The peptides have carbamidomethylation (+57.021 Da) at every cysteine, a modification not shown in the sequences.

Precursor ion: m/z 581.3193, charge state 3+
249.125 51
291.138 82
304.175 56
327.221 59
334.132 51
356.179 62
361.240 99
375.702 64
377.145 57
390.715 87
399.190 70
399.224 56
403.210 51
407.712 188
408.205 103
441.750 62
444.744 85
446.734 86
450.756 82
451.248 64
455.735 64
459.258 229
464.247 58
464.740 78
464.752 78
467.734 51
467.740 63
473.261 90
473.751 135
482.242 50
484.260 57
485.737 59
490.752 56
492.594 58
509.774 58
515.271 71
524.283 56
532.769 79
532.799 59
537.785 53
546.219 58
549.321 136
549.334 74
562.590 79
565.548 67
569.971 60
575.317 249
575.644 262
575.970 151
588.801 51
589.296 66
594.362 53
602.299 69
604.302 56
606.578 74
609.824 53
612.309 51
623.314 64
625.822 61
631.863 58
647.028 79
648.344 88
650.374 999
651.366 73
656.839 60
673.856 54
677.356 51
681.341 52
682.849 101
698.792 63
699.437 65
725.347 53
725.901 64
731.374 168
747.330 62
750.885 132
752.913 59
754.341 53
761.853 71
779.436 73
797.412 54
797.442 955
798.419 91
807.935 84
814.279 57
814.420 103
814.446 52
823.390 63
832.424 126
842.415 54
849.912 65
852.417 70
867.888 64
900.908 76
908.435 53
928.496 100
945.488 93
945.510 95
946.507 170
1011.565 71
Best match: KIDKMDTLFTSTLTK
Confidence in the match: high
Next best: none in contention
Mass error: +1.7 ppm | Matched intensity: 47% | Cleavages seen: 8 of 14 | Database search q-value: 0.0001 | From protein: Chromosome partition protein Smc (NEF87_002809, A0ABY6HSN6) | Location: 11-25 | Species: Candidatus Lokiarchaeum | Observed mass: 1740.936 Da | Residues the ladder does not order: K1-I2, D3-D6, S11-T12, L13-T14
What each peak is: {"249.125": "int FT", "361.240": "y3", "390.715": "y7-NH3^2+", "399.224": "y7^2+", "407.712": "b7-H2O^2+", "408.205": "b7-NH3^2+", "464.247": "b8-H2O^2+", "464.740": "b8-NH3^2+", "473.261": "b8^2+", "537.785": "b9-H2O^2+", "549.321": "y5", "575.317": "parent-H2O^3+", "575.644": "parent-NH3^3+", "588.801": "b10-NH3^2+", "650.374": "y6", "682.849": "b12-NH3^2+", "731.374": "b6", "750.885": "y13^2+", "779.436": "y7-H2O", "797.442": "y7", "798.419": "b14^2+", "814.420": "b7-H2O", "832.424": "b7", "928.496": "b8-NH3", "945.510": "b8", "1011.565": "y9"}

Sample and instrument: Source species: Candidatus Lokiarchaeum ossiferum. Mild formaldehyde crosslinking, detergent lysis, anti-Lokiactin or IgG magnetic-bead IP; on-bead LysC/trypsin digestion, C18 StageTips; nanoLC (Aurora C18, 60 min gradient) on timsTOF HT in DDA-PASEF mode; FragPipe label-free quantification. Experimental condition: material: formaldehyde-crosslinked cell lysate; treatment: anti-Lokiactin antibody pull-down; extract: immunoprecipitation, on-bead digest. Digestion: trypsin. The data come from timsTOF HT.